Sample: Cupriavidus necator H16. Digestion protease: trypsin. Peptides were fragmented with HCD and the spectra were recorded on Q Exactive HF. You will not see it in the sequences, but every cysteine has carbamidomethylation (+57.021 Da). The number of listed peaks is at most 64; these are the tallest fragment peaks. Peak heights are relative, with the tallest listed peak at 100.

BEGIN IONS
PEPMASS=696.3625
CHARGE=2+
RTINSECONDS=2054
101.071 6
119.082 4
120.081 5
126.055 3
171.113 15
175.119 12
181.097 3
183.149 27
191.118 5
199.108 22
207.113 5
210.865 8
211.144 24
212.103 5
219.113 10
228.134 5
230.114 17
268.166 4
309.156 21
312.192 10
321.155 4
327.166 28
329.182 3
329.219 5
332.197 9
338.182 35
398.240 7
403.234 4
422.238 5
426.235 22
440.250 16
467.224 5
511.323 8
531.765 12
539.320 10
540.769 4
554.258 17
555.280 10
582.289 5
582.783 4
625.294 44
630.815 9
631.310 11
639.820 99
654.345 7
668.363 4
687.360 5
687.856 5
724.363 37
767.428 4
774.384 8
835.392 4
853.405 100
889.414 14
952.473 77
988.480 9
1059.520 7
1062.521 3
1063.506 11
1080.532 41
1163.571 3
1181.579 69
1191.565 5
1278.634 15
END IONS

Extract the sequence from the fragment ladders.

Neutral mass 1390.710 Da (precursor m/z 696.3625, 2+).

Starting from water plus a proton (19.018), the y series reads from the C-terminus:
y1 175.119: +156.101 = R
y2 338.182: +163.063 = Y
y3 467.224: +129.042 = E
y4 554.258: +87.034 = S
y5 625.294: +71.036 = A
y6 724.363: +99.069 = V
y7 853.405: +129.042 = E
y8 952.473: +99.068 = V
y9 1080.532: +128.059 = Q
y10 1181.579: +101.047 = T
y11 1278.634: +97.055 = P
Intact peptide (MH+) less the final y ion: 113.08 = L/I

For the b series, read from the N-terminus and start from a proton (1.007):
b2 211.144: +210.137 = a gap that may be L/I + P (this step gives no order)
b3 312.192: +101.048 = T
b4 440.250: +128.058 = Q
b5 539.320: +99.070 = V
b6 668.363: +129.043 = E
b7 767.428: +99.065 = V

The matched peptide reads IPTQVEVASEYR and has a calculated mass of 1390.709 Da. The steps do not tell L from I, so the letters chosen there are not shown by the ladders.

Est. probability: 99%
Fragment matches: 101.071 is imm. Q, 171.113 is internal VA, 175.119 is y1, 181.097 is internal PT-H2O, 183.149 is a2, 199.108 is internal PT, 211.144 is b2, 212.103 is internal TQ-H2O, 228.134 is internal QV, 230.114 is internal TQ, 309.156 is internal PTQ-H2O, 312.192 is b3, 321.155 is y2-NH3, 327.166 is internal PTQ, 329.182 is internal TQV, 338.182 is y2, 422.238 is b4-H2O, 426.235 is internal PTQV, 440.250 is b4, 467.224 is y3, 511.323 is a5, 531.765 is y9-H2O++, 539.320 is b5, 540.769 is y9++, 554.258 is y4, 555.280 is internal PTQVE, 582.289 is y10-H2O++, 582.783 is y10-NH3++, 625.294 is y5, 630.815 is y11-H2O++, 631.310 is y11-NH3++, 639.820 is y11++, 654.345 is internal PTQVEV, 668.363 is b6, 687.360 is prec-H2O++, 687.856 is prec-H2O++ iso1, 724.363 is y6, 767.428 is b7, 835.392 is y7-H2O, 853.405 is y7, 952.473 is y8, 1062.521 is y9-H2O, 1063.506 is y9-NH3, 1080.532 is y9, 1163.571 is y10-H2O, 1181.579 is y10, 1278.634 is y11